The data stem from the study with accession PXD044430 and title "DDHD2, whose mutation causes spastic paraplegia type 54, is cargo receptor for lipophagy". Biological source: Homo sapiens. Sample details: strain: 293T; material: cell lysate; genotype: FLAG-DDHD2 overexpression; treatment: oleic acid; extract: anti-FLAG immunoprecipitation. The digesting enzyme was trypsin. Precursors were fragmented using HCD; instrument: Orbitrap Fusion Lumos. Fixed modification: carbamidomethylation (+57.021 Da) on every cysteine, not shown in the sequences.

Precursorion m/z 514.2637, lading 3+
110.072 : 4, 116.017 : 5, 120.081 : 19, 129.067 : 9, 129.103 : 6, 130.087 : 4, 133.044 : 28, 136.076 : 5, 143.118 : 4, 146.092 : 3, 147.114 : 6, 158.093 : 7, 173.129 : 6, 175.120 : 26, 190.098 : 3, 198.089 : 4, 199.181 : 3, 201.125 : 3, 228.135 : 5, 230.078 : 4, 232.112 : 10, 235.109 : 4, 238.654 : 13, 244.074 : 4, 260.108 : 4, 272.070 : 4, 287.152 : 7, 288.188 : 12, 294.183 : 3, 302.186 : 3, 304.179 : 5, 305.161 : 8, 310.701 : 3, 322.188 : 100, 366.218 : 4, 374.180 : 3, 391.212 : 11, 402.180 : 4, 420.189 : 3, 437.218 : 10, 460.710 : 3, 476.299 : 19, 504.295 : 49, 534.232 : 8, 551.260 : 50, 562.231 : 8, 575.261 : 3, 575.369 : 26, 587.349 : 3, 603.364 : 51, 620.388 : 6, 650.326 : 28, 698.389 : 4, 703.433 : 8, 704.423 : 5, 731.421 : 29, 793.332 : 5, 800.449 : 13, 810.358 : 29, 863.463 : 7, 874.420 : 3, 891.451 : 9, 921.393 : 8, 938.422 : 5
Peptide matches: {"FRSIVQCVNDFR": 0.99}
Mods: only the fixed ones
Elemental formula: C67H105N21O19S
Theoretical neutral mass: 1539.7616 Da
Intensity explained: 80%
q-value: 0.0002
Source protein: Triacylglycerol hydrolase DDHD2 (DDHD2, O94830)
Residues: 231-242
Organism: Homo sapiens
Neutral mass: 1539.769 Da
Stretches of unproven order: F1-R2
Fragment annotation: 175.12 [y1 +R], 322.19 [y2 +F], 437.22 [y3 +D], 551.26 [y4 +N], 650.33 [y5 +V], 810.36 [y6 +C], 938.42 [y7 +Q], 304.18 [b2 +FR], 391.21 [b3 +S], 504.30 [b4 +I], 603.36 [b5 +V], 302.19 [b5(2+)], 731.42 [b6 +Q], 366.22 [b6(2+)], 891.45 [b7 +C], 158.09 [y1-NH3], 305.16 [y2-NH3], 420.19 [y3-NH3], 534.23 [y4-NH3], 793.33 [y6-NH3], 921.39 [y7-NH3], 460.71 [y7-H2O(2+)], 287.15 [b2-NH3], 374.18 [b3-NH3], 874.42 [b7-NH3], 476.30 [a4], 575.37 [a5], 703.43 [a6], 863.46 [a7], 173.13 [SI-CO internal], 201.13 [SI internal], 228.14 [VQ internal], 230.08 [ND internal], 232.11 [CV-CO internal], 260.11 [CV internal], 120.08 [imm. F], 133.04 [imm. C(cam)]